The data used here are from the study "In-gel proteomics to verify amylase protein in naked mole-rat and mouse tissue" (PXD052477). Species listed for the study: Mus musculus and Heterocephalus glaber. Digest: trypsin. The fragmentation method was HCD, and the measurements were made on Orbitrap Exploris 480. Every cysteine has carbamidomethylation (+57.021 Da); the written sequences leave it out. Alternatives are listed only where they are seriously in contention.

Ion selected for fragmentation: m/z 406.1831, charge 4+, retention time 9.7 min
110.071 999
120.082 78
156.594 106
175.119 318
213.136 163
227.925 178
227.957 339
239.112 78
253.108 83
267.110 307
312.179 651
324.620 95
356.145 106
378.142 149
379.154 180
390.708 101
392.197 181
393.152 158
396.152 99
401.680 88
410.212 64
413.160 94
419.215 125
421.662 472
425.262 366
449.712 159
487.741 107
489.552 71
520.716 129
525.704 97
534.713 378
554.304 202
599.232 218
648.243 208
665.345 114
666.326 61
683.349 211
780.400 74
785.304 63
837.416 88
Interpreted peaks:
175.119: y1
312.179: y2
156.594: y2++
425.262: y3
213.136: y3++
554.304: y4
683.349: y5
780.400: y6
390.708: y6++
837.416: y7
419.215: y7++
487.741: y8++
267.110: b2
396.152: b3
648.243: b5
324.620: b5++
785.304: b6
393.152: b6++
421.662: b7++
534.713: b9++
599.232: b10++
665.345: y5-H2O
666.326: y5-NH3
410.212: y7-H2O++
378.142: b3-H2O
525.704: b9-H2O++
239.112: a2
401.680: precursor-H2O++++
356.145: internal PEE
110.071: imm(H)
Plausible peptides: {"HEEHDHGPEELHR": "99%"}
Modified residues: none
Chemical formula: C67H96N24O24
Intensity explained: 81%
Backbone bonds with an ion: 10 of 12
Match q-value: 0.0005
From protein: Zinc transporter ZIP10 isoform X1 (Slc39a10, A0AAX6QA25)
Residues: 35-47
Organism: Heterocephalus glaber
Termini: one end was not made by the enzyme